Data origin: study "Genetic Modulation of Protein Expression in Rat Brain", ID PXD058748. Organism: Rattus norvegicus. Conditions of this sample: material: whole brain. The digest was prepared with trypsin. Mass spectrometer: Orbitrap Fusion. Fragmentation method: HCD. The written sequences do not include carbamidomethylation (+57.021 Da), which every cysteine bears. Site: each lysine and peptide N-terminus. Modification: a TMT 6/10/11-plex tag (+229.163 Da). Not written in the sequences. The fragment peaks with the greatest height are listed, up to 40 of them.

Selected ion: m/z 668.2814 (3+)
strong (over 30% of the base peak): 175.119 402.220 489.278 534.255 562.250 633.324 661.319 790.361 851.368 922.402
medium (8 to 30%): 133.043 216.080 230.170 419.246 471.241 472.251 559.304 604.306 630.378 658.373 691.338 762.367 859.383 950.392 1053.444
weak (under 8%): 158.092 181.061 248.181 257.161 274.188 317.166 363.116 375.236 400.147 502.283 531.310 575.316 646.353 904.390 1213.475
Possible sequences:
1. GDCVECMACSDNTVR | 99%
Chemical formula: C73[13C]4H128N23[15N]O30S4; Mass error: +0.4 ppm; Intensity explained: 78%; Protein's organism: Rattus norvegicus; Measured neutral mass: 2001.822 Da; Order taken from the database: G1-D2
Fragment ions:
| m/z | ion |
|---|---|
| 133.043 | C(cam) immonium |
| 158.092 | y(1)-NH3+ |
| 175.119 | y(1)+ |
| 230.170 | whole tag |
| 257.161 | y(2)-NH3+ |
| 274.188 | y(2)+ |
| 363.116 | int CMA |
| 375.236 | y(3)+ |
| 402.220 | b(2)+ |
| 472.251 | y(4)-NH3+ |
| 489.278 | y(4)+ |
| 534.255 | a(3)+ |
| 562.250 | b(3)+ |
| 604.306 | y(5)+ |
| 633.324 | a(4)+ |
| 661.319 | b(4)+ |
| 691.338 | y(6)+ |
| 762.367 | a(5)+ |
| 790.361 | b(5)+ |
| 851.368 | y(7)+ |
| 904.390 | y(8)-H2O+ |
| 922.402 | y(8)+ |
| 950.392 | b(6)+ |
| 1053.444 | y(9)+ |
| 1213.475 | y(10)+ |